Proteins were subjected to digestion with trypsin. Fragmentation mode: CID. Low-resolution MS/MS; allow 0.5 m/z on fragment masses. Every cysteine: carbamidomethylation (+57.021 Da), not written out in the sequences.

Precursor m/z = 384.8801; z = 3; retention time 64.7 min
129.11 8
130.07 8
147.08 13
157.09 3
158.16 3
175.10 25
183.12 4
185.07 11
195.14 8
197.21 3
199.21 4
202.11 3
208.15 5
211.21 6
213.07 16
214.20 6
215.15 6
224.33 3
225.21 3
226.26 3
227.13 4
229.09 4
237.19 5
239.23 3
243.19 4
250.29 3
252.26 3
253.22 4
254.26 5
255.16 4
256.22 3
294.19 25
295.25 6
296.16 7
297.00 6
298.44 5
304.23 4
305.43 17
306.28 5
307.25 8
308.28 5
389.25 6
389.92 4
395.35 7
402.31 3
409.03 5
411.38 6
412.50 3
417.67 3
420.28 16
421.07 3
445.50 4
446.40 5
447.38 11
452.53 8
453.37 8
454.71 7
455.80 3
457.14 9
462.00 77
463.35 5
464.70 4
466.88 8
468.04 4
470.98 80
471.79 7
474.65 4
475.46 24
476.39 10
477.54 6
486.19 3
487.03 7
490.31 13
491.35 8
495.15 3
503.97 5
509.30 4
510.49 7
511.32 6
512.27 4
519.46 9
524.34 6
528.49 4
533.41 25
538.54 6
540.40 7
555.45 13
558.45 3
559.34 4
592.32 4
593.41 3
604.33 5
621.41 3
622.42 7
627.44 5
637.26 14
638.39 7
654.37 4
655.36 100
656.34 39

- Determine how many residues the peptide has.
  10 residues in total.

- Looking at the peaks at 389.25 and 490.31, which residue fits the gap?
  The residue mass of threonine (T) is 101.05, which matches the gap of 101.06.

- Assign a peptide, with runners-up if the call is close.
  1) DPTLVHTLEK | 98%

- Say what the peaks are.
  130.07 -> y_1-NH3 | 147.08 -> y_1 | 185.07 -> a_2 | 213.07 -> b_2 | 389.25 -> y_3 | 420.28 -> y_7++ | 462.00 -> y_8-H2O++ | 470.98 -> y_8++ | 490.31 -> y_4 | 519.46 -> y_9++

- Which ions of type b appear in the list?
  b2.